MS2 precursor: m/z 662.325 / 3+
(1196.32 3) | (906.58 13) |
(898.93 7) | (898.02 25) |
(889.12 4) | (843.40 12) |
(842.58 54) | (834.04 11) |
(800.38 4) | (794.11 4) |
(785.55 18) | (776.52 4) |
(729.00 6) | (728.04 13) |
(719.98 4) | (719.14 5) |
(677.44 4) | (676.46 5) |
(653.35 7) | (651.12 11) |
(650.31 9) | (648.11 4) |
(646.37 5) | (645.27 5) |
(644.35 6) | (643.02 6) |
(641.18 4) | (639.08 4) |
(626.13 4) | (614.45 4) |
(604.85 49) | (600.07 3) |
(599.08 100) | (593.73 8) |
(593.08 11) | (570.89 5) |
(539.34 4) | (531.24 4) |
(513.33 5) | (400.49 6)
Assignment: (ac)-MQNDQGEHVDLYIPRK (confidence 99%)
Mods: acetylation on the N-terminus
Molecular formula: C85H133N25O28S
Calculated mass: 1983.9473 Da
Bond coverage: 9 of 15
Protein match: 40S ribosomal protein S21 (BEMITA_LOCUS2311, A0A9N9ZZ80)
Protein's organism: Bemisia tabaci
Measured neutral mass: 1983.953 Da
Labelled peaks:
| m/z | ion |
|---|---|
| 400.49 | y3 |
| 513.33 | y4 |
| 676.46 | y5 |
| 570.89 | y9²⁺ |
| 785.55 | y13²⁺ |
| 842.58 | y14²⁺ |
| 906.58 | y15²⁺ |
| 604.85 | y15³⁺ |
| 531.24 | b4 |
| 1196.32 | b10 |
| 599.08 | b10²⁺ |
| 641.18 | b5-H2O |
| 728.04 | y12²⁺ or b12-H2O²⁺ |

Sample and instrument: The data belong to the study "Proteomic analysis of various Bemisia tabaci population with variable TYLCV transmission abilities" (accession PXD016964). The biological material was derived from Bemisia tabaci. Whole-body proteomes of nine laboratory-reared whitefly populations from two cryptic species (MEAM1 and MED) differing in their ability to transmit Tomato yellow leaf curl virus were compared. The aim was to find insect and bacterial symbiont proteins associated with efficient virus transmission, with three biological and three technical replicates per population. The sample: material: whole adult insects; medium: cotton seedlings. Enzymatic digestion was performed using trypsin. Which instrument? LTQ Orbitrap Velos. Fragments were measured at unit resolution, so match them within 0.5 m/z.